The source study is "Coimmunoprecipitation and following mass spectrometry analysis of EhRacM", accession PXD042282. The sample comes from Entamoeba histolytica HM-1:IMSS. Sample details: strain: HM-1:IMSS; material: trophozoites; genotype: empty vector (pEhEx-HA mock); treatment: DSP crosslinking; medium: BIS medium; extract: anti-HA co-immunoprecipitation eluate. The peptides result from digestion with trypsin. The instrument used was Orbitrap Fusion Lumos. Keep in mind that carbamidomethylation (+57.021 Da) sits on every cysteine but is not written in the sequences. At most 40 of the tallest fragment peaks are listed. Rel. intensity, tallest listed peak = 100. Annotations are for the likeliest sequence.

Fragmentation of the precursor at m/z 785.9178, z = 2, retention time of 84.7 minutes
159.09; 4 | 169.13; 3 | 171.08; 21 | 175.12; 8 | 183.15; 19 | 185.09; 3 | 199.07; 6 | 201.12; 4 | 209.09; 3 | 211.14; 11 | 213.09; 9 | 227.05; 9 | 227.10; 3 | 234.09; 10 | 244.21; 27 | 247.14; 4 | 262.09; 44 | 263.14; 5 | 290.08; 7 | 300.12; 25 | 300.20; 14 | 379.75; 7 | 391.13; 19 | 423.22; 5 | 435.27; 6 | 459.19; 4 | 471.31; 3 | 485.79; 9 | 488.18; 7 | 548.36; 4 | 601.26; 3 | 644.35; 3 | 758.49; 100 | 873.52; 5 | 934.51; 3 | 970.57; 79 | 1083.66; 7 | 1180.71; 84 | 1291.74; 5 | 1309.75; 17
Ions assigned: {"y1 +R": 175.12, "y3 +FL": 435.27, "y4 +I": 548.36, "y6 +PI": 758.49, "y6++": 379.75, "y7 +D": 873.52, "y8 +P": 970.57, "y8++": 485.79, "y9 +L": 1083.66, "y10 +P": 1180.71, "y11 +E": 1309.75, "b2 +TC": 262.09, "b3 +E": 391.13, "b4 +P": 488.18, "b5 +L": 601.26, "y11-H2O": 1291.74, "a2": 234.09, "int(PL-CO)": 183.15, "int(PD-CO)": 185.09, "int(EP-H2O)": 209.09, "int(PL)": 211.14, "int(PD)": 213.09, "int(EP)": 227.10, "int(CE)": 290.08, "int(PLPD)": 423.22}
Plausible peptides:
1. TCEPLPDPIIFLR (prob. 99%)
PTMs: only the fixed ones; Formula: C72H115N17O20S; Precursor mass error: -0.9 ppm; Cleavages seen: 9 of 12; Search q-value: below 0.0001; Order not shown by the fragments: T1-C2, P8-I9, F11-L12